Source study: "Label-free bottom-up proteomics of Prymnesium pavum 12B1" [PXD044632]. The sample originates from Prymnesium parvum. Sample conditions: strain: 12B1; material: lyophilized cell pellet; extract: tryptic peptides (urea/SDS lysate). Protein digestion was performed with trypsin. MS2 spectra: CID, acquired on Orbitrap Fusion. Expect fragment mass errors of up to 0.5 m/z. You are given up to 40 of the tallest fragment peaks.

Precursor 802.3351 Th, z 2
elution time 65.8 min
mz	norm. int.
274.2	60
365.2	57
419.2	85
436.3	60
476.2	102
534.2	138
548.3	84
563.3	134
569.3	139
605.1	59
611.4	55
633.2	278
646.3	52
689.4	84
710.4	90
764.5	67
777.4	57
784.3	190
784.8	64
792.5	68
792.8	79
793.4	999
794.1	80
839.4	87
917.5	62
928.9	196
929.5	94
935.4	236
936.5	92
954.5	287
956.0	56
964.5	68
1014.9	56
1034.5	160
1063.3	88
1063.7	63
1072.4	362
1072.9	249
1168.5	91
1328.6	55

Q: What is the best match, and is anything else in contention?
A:
- QFC[+57.0215]DVDEFSGTGGGK | 99%

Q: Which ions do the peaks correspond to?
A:
793.4: prec-H2O²⁺
954.5: y10
633.2: b5-NH3
534.2: b4-NH3
563.3: y7
476.2: y6
1168.5: y12
710.4: y8
839.4: y9
419.2: y5 or b3-NH3
436.3: b3
1328.6: y13